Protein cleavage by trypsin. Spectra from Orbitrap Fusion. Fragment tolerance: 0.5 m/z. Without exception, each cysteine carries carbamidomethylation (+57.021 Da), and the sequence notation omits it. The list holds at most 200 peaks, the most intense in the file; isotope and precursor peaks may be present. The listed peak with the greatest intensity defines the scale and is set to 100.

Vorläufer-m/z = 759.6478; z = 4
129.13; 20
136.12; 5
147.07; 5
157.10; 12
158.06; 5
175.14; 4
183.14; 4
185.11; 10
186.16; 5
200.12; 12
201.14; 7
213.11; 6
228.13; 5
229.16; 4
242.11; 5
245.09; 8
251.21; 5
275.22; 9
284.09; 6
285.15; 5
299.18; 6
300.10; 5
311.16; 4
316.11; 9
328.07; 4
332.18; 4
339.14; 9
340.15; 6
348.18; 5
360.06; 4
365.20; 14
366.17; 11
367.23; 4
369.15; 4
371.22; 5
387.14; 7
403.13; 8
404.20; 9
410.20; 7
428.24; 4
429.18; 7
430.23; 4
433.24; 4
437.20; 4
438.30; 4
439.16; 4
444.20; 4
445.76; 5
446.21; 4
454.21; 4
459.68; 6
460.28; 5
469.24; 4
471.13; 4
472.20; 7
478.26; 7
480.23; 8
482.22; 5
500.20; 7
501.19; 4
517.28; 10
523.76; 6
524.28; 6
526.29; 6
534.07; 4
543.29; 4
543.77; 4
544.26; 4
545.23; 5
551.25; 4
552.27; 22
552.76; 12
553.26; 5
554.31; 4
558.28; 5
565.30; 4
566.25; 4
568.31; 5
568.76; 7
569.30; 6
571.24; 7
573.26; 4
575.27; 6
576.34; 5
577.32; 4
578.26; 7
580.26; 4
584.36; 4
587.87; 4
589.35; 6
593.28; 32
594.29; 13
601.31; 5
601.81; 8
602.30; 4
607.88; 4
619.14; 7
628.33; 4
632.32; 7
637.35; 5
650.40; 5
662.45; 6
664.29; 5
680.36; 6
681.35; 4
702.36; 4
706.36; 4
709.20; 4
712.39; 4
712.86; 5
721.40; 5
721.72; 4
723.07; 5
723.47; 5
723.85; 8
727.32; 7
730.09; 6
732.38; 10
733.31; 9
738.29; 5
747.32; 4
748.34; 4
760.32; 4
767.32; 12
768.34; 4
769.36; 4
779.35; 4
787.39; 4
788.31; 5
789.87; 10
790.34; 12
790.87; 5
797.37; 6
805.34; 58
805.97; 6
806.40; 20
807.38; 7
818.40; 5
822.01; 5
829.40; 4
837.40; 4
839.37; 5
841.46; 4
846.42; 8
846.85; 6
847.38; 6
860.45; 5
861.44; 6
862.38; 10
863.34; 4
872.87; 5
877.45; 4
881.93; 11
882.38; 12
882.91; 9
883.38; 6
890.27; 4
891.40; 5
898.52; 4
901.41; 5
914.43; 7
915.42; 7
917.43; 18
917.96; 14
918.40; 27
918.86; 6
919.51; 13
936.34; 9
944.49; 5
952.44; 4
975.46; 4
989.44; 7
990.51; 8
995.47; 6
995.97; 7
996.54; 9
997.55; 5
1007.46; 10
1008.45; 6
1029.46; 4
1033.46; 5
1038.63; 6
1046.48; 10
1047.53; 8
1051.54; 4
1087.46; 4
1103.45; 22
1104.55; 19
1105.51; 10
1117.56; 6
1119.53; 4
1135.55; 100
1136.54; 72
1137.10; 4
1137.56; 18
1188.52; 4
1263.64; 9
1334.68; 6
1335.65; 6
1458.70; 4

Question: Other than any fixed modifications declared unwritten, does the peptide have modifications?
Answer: Nope.

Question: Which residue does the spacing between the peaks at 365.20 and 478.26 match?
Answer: A gap of 113.06 fits leucine or isoleucine (L/I), residue mass 113.08.

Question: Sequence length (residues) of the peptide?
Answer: 29 amino acid residues.

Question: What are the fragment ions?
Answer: 147.07 [y1 +K]; 275.22 [y3 +GA]; 404.20 [y4 +E]; 517.28 [y5 +I]; 680.36 [y6 +Y]; 767.32 [y7 +S]; 1135.55 [y11]; 1263.64 [y12 +K]; 1334.68 [y13 +A]; 732.38 [y14²⁺ +E]; 790.34 [y15²⁺ +D]; 882.38 [y17²⁺ +AI]; 917.43 [y18²⁺ +A]; 228.13 [b2 +IN]; 365.20 [b3 +H]; 478.26 [b4 +L]; 593.28 [b5 +D]; 805.34 [b7 +PD]; 918.40 [b8 +I]; 1046.48 [b9 +Q]; 1103.45 [b10 +G]; 552.27 [b10²⁺]; 862.38 [y8-H2O]; 200.12 [a2 or y2-H2O]; 723.85 [y14-NH3²⁺ or y14-H2O²⁺]; 136.12 [immonium Y]; 594.29 [b5+i]; 768.34 [y7+i]; 863.34 [y8-H2O+i]; 1047.53 [b9+i]; 1104.55 [b10+i]; 1136.54 [y11+i]

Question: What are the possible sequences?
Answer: INHLDPDIQGVAAIDEAKPGTLSYIEGAK, near certain, 99%

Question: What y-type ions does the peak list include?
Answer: y1, y3, y4, y5, y6, y7, y11, y12, y13, y14, y15, y17 and y18.

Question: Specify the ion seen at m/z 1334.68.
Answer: The ion at m/z 1334.68 is y13, corresponding to the last 13 residues (AKPGTLSYIEGAK), charge 1+.

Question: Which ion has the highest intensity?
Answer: That's y11 at m/z 1135.55, in other words the last 11 residues (PGTLSYIEGAK), charge 1+.